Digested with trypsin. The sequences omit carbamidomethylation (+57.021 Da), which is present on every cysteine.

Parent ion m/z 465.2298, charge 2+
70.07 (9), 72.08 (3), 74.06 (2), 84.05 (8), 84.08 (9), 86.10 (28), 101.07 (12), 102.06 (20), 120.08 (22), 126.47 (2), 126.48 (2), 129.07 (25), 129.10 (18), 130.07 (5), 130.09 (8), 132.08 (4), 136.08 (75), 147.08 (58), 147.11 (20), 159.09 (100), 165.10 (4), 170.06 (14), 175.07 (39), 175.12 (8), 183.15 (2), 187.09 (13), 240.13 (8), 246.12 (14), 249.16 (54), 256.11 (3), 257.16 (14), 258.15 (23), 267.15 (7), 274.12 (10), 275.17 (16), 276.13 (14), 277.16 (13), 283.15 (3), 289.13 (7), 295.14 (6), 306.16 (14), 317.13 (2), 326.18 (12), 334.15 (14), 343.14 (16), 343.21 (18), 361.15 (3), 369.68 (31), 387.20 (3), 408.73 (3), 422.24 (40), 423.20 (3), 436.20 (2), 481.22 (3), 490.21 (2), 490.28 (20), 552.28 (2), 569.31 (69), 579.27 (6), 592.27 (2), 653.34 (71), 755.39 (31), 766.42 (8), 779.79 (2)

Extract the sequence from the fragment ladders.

From precursor m/z 465.2298 and charge 2+, the neutral mass comes to 928.445 Da.

y series, C-terminal residue first, counted from water plus a proton (19.018):
y1 147.11: +128.09 = K
y2 275.17: +128.06 = Q
y3 422.24: +147.07 = F
y4 569.31: +147.07 = F
y5 755.39: +186.08 = W
Beyond the last y ion, up to the whole peptide (MH+): 174.06 = possibly S + S

b ladder, read from the N-terminal end, beginning with a proton (1.007):
b2 175.07: +174.06 = possibly S + S
b3 361.15: +186.08 = W

These singly charged ions give only part of the sequence: [174.06 Da]WFFQK.

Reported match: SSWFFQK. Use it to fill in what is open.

- SS: calculated 174.064, observed 174.06
Its calculated mass is 928.444 Da, and the precursor gives 928.445.

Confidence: very strong
Peak labels:
mz,ion
159.09,imm. W
569.31,y4
147.08,a2
422.24,y3
175.07,b2
369.68,y5-NH3²⁺
755.39,y5
258.15,y2-NH3
120.08,imm. F
147.11,y1
129.10,y1-H2O
275.17,y2
343.14,b3-H2O
276.13,internal FQ
246.12,internal SW-CO
334.15,internal WF
306.16,internal WF-CO
257.16,y2-H2O
101.07,imm. Q
274.12,internal SW
84.08,imm. K-NH3
130.09,y1-NH3
84.05,imm. Q-NH3
267.15,internal FF-CO
295.14,internal FF
256.11,internal SW-H2O
423.20,internal FFQ
481.22,internal WFF
361.15,b3
490.21,b4-H2O
552.28,y4-NH3